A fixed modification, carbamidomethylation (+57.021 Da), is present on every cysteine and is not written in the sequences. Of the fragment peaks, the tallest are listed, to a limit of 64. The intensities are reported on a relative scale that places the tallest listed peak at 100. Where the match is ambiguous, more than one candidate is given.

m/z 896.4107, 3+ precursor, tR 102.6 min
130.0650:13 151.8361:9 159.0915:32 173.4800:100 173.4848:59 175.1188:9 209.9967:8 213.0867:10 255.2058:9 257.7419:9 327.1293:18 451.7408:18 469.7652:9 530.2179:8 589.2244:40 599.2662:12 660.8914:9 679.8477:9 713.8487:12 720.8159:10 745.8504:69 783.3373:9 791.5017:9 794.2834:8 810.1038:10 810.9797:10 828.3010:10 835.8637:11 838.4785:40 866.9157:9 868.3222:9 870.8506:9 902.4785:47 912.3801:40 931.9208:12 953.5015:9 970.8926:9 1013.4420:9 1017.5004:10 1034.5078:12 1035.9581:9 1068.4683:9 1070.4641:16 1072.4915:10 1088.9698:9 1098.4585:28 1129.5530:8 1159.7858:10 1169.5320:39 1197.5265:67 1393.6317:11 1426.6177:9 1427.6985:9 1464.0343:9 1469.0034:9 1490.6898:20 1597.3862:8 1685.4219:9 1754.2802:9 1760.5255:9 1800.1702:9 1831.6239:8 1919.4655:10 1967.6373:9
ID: DRPNANDEWVPDNFDPAAVELM[Oxidation]R
Reliability: 90%
Modified residues: oxidation on M22
Formula: C115H171N33O40S
Mass error: +0.8 ppm
Taxon: Chlamydomonas reinhardtii
Precursor neutral mass: 2686.210 Da
Order taken from the database: D1-D7, D12-F14, P16-M22
Assignments:
159.0915,imm W
175.1188,y1+
327.1293,int(PDN)
451.7408,y8++
589.2244,int(PDNFD)
599.2662,b10++
713.8487,y13-CH4SO++
745.8504,y13++
783.3373,b7+
835.8637,b14++
838.4785,y8-CH4SO+
902.4785,y8+
912.3801,b8+
953.5015,y9-CH4SO+
1017.5004,y9+
1070.4641,a9+
1098.4585,b9+
1169.5320,a10+
1197.5265,b10+
1393.6317,y12+
1490.6898,y13+

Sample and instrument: This sample is of Chlamydomonas reinhardtii origin. The sample: material: soluble secretome of mating gametes; extract: SDS-PAGE gel slice, tryptic digest. Peptides were produced with trypsin as the protease. Acquisition details: instrument Orbitrap Fusion, fragmentation HCD.